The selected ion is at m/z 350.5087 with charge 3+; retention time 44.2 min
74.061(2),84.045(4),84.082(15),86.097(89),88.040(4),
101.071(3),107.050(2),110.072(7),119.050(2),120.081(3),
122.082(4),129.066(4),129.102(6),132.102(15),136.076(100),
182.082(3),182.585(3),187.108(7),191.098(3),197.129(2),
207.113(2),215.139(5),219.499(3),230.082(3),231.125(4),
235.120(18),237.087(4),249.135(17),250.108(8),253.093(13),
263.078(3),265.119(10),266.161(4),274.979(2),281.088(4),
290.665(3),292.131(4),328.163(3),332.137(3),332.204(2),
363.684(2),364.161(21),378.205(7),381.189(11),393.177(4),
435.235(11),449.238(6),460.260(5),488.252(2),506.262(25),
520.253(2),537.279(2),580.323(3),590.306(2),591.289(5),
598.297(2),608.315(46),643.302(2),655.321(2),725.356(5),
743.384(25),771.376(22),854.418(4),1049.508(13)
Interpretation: KHDVGAYM[+15.9949]L
Probability correct: 99%
Monoisotopic mass: 1048.5012 Da | Precursor mass error: +3.0 ppm | Cleavages seen: 6 of 8 | Organism: Homo sapiens | Precursor neutral mass: 1048.504 Da | Order not shown by the fragments: K1-H2, V4-G5
Ion assignments: K-NH3 immonium (84.082), L/I immonium (86.097), D immonium (88.040), GA-CO internal (101.071), H immonium (110.072), GA internal (129.066), y1 (132.102), Y immonium (136.076), b3-NH3++ (182.585), b3++ (191.098), y2-CH4SO (215.139), b2-NH3 (249.135), HD internal (253.093), b2 (266.161), GAY internal (292.131), b3-NH3 (364.161), y3-CH4SO (378.205), b3 (381.189), y4-CH4SO (449.238), y5-CH4SO (506.262), b5-NH3 (520.253), b5 (537.279), a6 (580.323), b6-H2O (590.306), b6-NH3 (591.289), b6 (608.315), a7 (743.384), b7 (771.376), b8-CH4SO (854.418), precursor (1049.508)

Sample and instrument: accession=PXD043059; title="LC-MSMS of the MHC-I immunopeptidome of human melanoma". The specimen is from Homo sapiens. Recorded for this sample: extract: MHC class I immunoprecipitated peptides. No digest: the peptides were measured without adding a protease. The instrument used was orbitrap.